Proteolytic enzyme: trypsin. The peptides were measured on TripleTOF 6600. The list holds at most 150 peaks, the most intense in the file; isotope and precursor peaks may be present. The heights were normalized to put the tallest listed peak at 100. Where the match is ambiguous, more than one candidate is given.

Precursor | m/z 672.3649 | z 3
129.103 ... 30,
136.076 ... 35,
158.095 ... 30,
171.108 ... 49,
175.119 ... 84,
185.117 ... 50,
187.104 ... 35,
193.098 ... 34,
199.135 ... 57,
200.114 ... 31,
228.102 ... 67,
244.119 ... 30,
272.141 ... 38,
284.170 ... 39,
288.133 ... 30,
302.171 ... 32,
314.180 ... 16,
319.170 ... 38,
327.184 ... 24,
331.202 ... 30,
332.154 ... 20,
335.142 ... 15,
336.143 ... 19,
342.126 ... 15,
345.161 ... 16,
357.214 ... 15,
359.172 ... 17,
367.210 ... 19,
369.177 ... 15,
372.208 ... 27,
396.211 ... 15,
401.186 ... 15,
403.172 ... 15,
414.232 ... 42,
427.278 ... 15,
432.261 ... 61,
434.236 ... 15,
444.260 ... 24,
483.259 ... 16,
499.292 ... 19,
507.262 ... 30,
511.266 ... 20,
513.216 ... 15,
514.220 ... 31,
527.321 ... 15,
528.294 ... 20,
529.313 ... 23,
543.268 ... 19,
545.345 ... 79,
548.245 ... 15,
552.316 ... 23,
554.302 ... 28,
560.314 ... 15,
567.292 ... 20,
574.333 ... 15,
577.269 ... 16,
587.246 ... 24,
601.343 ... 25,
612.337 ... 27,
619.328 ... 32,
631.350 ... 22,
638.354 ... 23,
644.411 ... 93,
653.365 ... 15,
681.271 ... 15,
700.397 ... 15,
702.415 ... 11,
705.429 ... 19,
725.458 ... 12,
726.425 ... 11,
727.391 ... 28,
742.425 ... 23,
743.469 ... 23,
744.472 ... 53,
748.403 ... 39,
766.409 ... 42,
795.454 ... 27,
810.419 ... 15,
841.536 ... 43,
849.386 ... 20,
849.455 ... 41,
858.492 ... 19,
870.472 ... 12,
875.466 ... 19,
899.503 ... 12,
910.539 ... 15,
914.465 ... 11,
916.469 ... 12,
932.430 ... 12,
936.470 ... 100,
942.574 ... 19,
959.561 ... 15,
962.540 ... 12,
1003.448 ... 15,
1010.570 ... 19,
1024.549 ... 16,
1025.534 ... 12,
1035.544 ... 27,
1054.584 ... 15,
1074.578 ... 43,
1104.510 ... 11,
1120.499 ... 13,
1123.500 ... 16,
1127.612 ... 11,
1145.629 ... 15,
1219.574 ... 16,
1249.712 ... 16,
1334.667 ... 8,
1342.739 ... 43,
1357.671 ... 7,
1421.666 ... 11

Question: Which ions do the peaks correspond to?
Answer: 175.119 y1 +R, 319.170 y3 +SG, 432.261 y4 +L, 545.345 y5 +I, 644.411 y6 +V, 743.469 y7 +V, 858.492 y8 +D, 959.561 y9 +T, 1074.578 y10 +D, 1145.629 y11 +A, 414.232 b4, 527.321 b5 +L, 742.425 b7 +SQ, 870.472 b8 +Q, 158.095 y1-NH3, 725.458 y7-H2O, 1127.612 y11-H2O, 914.465 y17-NH3++, 357.214 int(KDL)

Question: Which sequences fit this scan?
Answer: AVKDLSQQADTDVVILSGR
Assignment confidence: 99%

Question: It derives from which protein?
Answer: Trehalose 6-phosphate phosphatase (Cgl2626, Q8NMF1), residues 43 to 61.